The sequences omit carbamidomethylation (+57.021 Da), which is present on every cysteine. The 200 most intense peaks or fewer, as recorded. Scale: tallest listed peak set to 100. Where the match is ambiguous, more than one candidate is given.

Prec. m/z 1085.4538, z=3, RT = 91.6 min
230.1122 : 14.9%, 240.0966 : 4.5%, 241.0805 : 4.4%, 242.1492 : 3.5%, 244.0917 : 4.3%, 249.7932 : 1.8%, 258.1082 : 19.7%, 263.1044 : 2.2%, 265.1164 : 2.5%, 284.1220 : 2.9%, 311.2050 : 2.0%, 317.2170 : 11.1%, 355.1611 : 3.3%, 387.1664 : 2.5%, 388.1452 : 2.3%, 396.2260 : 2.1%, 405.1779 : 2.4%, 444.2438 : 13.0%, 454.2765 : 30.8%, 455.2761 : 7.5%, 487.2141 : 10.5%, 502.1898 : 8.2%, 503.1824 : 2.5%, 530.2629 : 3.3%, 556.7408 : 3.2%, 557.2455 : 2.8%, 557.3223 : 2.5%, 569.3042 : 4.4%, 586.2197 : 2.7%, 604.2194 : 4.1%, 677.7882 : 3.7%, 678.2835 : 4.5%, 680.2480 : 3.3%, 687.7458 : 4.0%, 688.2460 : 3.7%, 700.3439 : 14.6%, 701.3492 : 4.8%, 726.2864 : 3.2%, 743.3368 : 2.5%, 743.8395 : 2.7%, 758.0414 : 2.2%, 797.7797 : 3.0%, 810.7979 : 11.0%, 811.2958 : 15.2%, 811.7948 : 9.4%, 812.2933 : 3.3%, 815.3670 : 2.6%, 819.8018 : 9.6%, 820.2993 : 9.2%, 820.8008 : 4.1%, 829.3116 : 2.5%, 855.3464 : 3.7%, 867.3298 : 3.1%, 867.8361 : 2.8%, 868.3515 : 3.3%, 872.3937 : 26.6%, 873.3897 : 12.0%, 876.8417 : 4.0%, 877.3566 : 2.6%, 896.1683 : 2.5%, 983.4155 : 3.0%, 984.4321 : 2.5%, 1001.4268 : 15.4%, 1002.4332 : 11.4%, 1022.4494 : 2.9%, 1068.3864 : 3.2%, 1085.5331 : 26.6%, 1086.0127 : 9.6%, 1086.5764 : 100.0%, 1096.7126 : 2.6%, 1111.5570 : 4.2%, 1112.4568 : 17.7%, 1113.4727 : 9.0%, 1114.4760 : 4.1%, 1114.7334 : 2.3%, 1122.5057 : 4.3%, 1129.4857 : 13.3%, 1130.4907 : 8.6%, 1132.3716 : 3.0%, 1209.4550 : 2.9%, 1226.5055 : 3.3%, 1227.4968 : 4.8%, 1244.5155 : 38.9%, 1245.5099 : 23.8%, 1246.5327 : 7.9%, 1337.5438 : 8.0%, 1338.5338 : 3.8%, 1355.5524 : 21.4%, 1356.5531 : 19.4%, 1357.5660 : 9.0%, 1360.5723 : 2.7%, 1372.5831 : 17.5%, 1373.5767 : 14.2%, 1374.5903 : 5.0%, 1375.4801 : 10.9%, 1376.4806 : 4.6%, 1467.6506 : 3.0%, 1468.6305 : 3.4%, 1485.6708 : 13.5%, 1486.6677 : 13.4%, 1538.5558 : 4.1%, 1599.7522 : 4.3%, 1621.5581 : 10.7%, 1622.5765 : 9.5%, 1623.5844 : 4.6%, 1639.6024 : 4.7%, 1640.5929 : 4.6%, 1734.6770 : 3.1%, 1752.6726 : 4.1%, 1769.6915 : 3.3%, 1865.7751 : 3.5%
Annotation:
317.2170  y3 +GLK
454.2765  y4 +H
569.3042  y5 +D
700.3439  y6 +M
815.3670  y7 +D
872.3937  y8 +G
1001.4268  y9 +E
1129.4857  y10 +Q
1244.5155  y11 +D
1372.5831  y12 +Q
1485.6708  y13 +L
743.3368  y13^2
258.1082  b2 +QE
405.1779  b3 +F
1769.6915  b15
983.4155  y9-H2O
1112.4568  y10-NH3
556.7408  y10-NH3^2
1226.5055  y11-H2O
1227.4968  y11-NH3
1355.5524  y12-NH3
677.7882  y12-H2O^2
678.2835  y12-NH3^2
1467.6506  y13-H2O
1468.6305  y13-NH3
240.0966  b2-H2O
241.0805  b2-NH3
387.1664  b3-H2O
388.1452  b3-NH3
502.1898  b4-H2O
503.1824  b4-NH3
604.2194  b5-NH3
1132.3716  b9-NH3
1375.4801  b12-NH3
687.7458  b12-H2O^2
1538.5558  b13-NH3
1639.6024  b14-NH3
819.8018  b14-H2O^2
1752.6726  b15-NH3
876.8417  b15-NH3^2
1865.7751  b16-NH3
230.1122  a2
242.1492  int LQ
244.0917  int QD
263.1044  int FD
265.1164  int YT
455.2761  y4 iso1
557.2455  y10-NH3^2 iso1
688.2460  b12-H2O^2 iso1
701.3492  y6 iso1
743.8395  y13^2 iso1
820.2993  b14-H2O^2 iso1
820.8008  b14-H2O^2 iso2
873.3897  y8 iso1
1002.4332  y9 iso1
1130.4907  y10 iso1
1245.5099  y11 iso1
1356.5531  y12-NH3 iso1
1357.5660  y12-NH3 iso2
1373.5767  y12 iso1
1374.5903  y12 iso2
1376.4806  b12-NH3 iso1
1486.6677  y13 iso1
1640.5929  b14-NH3 iso1
Peptide call: QEFDTM(ox)EDHAGDYTLLQDQEGDMDHGLK
Confidence in the match: very likely
Formula: C135H200N36O54S2; Calculated monoisotopic mass: 3253.3452 Da; Precursor error: -1.7 ppm; Bonds covered: 13 of 27; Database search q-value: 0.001; From protein: Microtubule-associated protein tau (Mapt, P10637); Species: Mus musculus; Observed mass: 3253.340 Da; Residues the ladder does not order: Q1-E2, D4-L15, G26-K28

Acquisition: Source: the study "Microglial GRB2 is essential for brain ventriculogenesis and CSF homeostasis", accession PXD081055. The biological source of the sample is Mus musculus. The study asks how loss of the adaptor protein GRB2 in microglia affects brain development and cerebrospinal fluid homeostasis. Whole brains from control (Grb2 fl/fl) mice and hydrocephalic mice with microglia-specific Grb2 deletion (Cx3cr1-Cre Grb2 fl/fl) were compared by label-free proteomics. Digestion protease: trypsin. Spectra were recorded on Q Exactive Plus using HCD fragmentation.